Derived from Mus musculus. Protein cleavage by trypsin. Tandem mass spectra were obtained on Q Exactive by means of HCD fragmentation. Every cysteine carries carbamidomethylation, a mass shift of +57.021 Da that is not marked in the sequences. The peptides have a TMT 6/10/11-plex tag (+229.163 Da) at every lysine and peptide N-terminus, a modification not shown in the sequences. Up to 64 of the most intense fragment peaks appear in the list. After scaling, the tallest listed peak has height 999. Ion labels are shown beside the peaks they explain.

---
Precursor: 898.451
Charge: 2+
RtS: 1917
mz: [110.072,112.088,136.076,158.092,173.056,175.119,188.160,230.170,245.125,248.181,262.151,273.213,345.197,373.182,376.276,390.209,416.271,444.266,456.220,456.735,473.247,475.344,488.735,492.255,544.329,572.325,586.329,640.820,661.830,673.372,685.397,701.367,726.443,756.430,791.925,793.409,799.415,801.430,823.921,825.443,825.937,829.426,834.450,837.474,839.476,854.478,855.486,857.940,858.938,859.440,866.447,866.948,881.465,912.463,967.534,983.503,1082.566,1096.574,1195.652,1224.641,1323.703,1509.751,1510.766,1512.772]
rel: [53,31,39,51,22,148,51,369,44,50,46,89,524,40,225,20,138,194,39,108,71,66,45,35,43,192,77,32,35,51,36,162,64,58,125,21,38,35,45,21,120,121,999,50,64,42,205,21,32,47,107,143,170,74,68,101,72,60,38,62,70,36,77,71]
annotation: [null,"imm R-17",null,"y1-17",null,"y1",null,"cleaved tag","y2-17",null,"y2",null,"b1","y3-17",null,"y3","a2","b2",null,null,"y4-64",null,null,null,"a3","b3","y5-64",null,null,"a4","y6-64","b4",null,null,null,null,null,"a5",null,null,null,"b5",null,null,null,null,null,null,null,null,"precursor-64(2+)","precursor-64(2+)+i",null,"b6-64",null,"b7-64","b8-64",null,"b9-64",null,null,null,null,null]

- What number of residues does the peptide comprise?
  Number of residues: 13.

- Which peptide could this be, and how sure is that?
  DVQEQM(+15.99)AVLM(+15.99)QSR
Conf.: 0.99

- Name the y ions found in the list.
  y1, y2 and y3.

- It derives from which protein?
  Rab GTPase-binding effector protein 1 (Rabep1, O35551), residues 623 to 635.